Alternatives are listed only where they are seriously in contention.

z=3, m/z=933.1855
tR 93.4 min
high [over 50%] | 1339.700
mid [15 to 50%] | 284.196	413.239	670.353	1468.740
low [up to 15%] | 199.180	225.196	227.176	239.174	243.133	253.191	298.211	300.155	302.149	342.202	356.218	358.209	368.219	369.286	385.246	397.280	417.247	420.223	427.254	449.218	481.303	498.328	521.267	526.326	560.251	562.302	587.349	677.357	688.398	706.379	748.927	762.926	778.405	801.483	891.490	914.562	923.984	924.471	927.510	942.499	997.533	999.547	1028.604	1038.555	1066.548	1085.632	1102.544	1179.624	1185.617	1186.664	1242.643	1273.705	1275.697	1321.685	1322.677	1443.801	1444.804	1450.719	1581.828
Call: none found
Observed mass: 2796.535 Da

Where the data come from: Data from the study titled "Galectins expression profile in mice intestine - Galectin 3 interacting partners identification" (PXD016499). Source organism: Mus musculus. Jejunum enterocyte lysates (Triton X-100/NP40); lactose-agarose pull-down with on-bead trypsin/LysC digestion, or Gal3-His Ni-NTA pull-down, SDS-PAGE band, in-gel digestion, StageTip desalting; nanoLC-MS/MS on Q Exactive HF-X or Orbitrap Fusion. Digest: trypsin. Note that fragmentation was by HCD.